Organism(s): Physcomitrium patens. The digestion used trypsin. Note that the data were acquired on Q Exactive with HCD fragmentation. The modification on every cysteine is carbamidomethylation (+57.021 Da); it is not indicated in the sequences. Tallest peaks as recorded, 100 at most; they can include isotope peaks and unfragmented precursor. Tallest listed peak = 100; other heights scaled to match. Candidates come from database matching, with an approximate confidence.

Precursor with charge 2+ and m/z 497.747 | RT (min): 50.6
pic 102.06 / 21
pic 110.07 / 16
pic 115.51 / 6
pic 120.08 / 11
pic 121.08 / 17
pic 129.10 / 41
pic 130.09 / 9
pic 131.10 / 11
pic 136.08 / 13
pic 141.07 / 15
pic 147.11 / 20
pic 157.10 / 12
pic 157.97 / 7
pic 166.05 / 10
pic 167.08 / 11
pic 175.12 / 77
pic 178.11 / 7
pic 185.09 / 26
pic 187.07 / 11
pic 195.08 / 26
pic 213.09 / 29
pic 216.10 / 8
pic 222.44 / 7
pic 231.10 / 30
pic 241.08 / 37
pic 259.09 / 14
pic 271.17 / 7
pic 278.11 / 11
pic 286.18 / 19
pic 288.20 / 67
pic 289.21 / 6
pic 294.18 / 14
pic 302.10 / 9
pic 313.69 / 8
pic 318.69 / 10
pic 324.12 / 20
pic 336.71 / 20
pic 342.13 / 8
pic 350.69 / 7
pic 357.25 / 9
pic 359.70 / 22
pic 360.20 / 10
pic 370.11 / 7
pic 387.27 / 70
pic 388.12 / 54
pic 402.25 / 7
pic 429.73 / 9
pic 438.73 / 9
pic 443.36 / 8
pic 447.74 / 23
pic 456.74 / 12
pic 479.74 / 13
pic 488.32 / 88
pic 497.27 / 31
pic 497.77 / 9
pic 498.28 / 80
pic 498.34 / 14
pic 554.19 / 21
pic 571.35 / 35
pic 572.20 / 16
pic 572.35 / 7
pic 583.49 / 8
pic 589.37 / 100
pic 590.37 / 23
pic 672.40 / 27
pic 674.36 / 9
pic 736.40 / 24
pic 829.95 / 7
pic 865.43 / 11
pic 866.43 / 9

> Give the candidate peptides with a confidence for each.
EEM[+15.9949]TTVLR (0.99)

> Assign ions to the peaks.
102.06 a1+, 175.12 y1+, 231.10 a2+, 241.08 b2-H2O+, 259.09 b2+, 271.17 y2-NH3+, 286.18 y5-H2O++, 288.20 y2+, 289.21 y2+ isotope, 359.70 y6-H2O++, 360.20 y6-H2O++ isotope, 387.27 y3+, 388.12 b3-H2O+, 488.32 y4+, 571.35 y5-H2O+, 589.37 y5+, 590.37 y5+ isotope, 672.40 y6-CH4SO+, 736.40 y6+

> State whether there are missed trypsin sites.
Missed cleavages: none.

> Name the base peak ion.
m/z: 589.37 | Ion: y5+ | Description: the last 5 residues (TTVLR), charge 1+

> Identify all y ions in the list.
y1, y2, y3, y4, y5 and y6.